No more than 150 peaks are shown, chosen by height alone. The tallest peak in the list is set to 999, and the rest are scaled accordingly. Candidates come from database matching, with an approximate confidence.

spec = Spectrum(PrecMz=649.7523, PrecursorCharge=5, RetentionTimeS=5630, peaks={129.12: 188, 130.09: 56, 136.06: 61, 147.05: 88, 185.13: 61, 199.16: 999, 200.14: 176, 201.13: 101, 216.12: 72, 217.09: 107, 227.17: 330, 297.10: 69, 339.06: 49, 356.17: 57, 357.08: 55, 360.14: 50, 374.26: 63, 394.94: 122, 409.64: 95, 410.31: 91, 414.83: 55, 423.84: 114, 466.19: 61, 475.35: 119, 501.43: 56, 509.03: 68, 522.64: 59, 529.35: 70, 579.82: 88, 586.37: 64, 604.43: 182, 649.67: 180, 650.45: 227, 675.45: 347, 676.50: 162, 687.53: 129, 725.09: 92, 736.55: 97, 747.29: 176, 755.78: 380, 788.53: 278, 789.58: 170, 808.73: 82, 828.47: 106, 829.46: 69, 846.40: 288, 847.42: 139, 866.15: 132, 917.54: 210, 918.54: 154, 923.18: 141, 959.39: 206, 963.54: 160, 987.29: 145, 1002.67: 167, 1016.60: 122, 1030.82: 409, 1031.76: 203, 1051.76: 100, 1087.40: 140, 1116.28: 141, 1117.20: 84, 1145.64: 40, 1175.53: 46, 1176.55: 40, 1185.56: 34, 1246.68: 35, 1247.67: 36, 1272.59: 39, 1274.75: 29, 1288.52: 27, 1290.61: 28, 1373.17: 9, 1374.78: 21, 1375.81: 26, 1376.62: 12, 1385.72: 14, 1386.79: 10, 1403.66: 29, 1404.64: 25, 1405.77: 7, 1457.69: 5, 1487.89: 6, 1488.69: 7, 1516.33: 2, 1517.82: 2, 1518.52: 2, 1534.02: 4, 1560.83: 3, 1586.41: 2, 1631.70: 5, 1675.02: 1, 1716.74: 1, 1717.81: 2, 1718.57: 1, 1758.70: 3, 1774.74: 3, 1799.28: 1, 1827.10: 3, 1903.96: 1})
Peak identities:
  147.05 y1+ +K
  475.35 y4+ +SKL
  604.43 y5+ +E
  675.45 y6+ +A
  788.53 y7+ +L
  394.94 y7++
  917.54 y8+ +E
  1016.60 y9+ +V
  509.03 y9++
  1145.64 y10+ +E
  1246.68 y11+ +T
  1374.78 y12+ +Q
  1487.89 y13+ +L
  808.73 y14++ +K
  866.15 y15++ +D
  987.29 y17++ +EL
  1030.82 y18++ +S
  687.53 y18+++
  1087.40 y19++ +I
  725.09 y19+++
  963.54 y25+++
  227.17 b2+ +LI
  1185.56 b10+
  1272.59 b11+ +S
  129.12 y1-H2O+
  586.37 y5-H2O+
  828.47 b7-NH3+
  199.16 a2+
  676.50 y6+ isotope
  789.58 y7+ isotope
  829.46 b7-NH3+ isotope
  918.54 y8+ isotope
Candidate: LIMSERDQVISELDKLQTEVELAESKLK
Reliability: 99%
Modified residues: none | Molecular formula: C140H242N36O49S | Calculated mass: 3243.7272 Da | Mass error: -0.6 ppm | Share of listed intensity explained: 53% | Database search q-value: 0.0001 | From protein: Disks large homolog 5 (Dlg5, E9Q9R9) | Protein positions: 434-461 | Protein's organism: Mus musculus | Measured neutral mass: 3243.725 Da

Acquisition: This sample is of Mus musculus origin. Sample details: strain: TX1072 female embryonic stem cell line or derived clone; material: embryonic stem cell nuclear extract; extract: anti-FLAG immunoprecipitation, on-bead digest. The digestion used trypsin. Data were collected with HCD fragmentation on Orbitrap Fusion. The fragment scans are low resolution (about ±0.5 m/z).